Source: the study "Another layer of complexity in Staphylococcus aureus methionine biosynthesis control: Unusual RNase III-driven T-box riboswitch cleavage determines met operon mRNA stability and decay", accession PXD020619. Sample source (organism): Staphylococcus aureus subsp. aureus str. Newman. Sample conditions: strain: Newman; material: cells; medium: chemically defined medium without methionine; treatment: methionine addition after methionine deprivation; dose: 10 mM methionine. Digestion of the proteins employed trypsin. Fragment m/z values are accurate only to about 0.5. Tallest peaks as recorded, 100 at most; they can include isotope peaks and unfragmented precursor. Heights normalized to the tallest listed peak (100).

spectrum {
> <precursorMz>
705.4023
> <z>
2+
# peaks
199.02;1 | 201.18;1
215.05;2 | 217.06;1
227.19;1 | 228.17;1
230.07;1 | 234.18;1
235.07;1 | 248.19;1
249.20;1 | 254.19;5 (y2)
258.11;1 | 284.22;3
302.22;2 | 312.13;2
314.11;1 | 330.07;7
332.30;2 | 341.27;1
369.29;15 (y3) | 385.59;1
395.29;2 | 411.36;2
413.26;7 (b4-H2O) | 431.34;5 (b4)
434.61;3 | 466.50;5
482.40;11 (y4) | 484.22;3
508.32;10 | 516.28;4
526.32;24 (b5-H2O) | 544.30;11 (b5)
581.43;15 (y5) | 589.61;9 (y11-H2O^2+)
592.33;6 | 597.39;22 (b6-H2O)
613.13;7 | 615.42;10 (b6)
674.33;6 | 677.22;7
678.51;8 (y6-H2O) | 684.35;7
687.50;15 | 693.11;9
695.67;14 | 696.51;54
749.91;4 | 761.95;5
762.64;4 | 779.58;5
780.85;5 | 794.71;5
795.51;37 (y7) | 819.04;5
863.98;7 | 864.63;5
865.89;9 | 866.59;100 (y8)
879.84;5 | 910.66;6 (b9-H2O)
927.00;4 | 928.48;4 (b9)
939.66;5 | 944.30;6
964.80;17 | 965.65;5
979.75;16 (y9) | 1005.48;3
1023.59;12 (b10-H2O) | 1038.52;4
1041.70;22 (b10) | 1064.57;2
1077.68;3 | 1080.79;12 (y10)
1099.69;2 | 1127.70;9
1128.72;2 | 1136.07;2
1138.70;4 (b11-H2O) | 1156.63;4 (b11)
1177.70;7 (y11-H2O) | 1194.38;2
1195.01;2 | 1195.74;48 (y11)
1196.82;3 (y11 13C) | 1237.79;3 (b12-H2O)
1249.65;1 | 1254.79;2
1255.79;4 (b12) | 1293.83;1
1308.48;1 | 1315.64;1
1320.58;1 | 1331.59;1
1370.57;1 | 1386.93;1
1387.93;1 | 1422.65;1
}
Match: TIDTLAVDVLDVK(+8)
Reliability: 0.99
Next best: nothing close
Mods: a heavy SILAC label on K13
Monoisotopic mass: 1408.7905 Da
Mass error: -0.3 ppm
Intensity explained: 57%
Backbone bonds with an ion: 10 of 12
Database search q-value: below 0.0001
Measured neutral mass: 1408.790 Da
Residues the ladder does not order: T1-I2, V7-D8